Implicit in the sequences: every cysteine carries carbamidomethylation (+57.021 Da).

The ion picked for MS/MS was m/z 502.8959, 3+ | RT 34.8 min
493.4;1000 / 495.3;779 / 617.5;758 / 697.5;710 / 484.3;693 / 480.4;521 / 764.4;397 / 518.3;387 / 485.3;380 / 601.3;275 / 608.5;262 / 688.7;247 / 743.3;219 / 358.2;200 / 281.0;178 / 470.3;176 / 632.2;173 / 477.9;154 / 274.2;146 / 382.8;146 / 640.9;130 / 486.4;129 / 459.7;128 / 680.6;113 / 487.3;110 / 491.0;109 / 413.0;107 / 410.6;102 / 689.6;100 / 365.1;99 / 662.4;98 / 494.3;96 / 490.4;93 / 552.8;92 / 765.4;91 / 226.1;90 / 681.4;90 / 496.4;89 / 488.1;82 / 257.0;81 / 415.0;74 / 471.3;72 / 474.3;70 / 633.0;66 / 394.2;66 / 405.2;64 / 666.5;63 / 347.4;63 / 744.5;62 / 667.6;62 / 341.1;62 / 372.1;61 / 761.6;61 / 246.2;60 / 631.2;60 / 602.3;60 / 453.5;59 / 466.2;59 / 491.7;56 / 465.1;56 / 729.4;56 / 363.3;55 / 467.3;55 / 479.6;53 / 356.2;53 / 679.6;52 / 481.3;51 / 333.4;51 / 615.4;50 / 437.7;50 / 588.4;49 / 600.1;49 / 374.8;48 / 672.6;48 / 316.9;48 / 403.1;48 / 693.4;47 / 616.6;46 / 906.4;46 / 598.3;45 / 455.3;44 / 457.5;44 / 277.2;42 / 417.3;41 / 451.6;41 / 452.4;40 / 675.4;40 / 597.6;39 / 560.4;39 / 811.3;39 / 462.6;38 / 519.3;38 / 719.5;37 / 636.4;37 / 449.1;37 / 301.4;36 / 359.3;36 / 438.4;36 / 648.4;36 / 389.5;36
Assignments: y8^2 at 495.3, y10^2 at 617.5, y11^2 at 697.5, y6 at 764.4, b4 at 518.3, y5 at 601.3, b6 at 743.3, y4 at 470.3, b2 at 274.2, y6^2 at 382.8, y9^2 at 552.8, y6 M+1 at 765.4, y4 M+1 at 471.3, b6 M+1 at 744.5, y5 M+1 at 602.3, b7 at 906.4
Candidate sequences:
  LCEDPQYMSHVK - almost certain, 99%
Formula: C64H99N17O21S2 | Theoretical neutral mass: 1505.6643 Da | Precursor mass error: +1.1 ppm | Bonds covered: 7 of 11 | Order not fixed by the main ion series: P5-Q6, S9-K12

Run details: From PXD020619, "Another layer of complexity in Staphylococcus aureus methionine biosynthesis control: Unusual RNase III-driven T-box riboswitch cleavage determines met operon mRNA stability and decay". Organism of origin: Staphylococcus aureus subsp. aureus str. Newman. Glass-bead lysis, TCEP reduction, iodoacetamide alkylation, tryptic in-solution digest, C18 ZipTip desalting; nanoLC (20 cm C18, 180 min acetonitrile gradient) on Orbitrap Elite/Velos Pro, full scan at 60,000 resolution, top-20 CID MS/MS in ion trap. Sample conditions: strain: Newman; material: cells; medium: chemically defined medium without methionine; treatment: methionine addition after methionine deprivation; dose: 10 mM methionine; time: 240 min after methionine addition; method: Orbitrap Elite, label-free. The proteins were cleaved with trypsin. Peptide fragmentation: CID. Expect fragment mass errors of up to 0.5 m/z.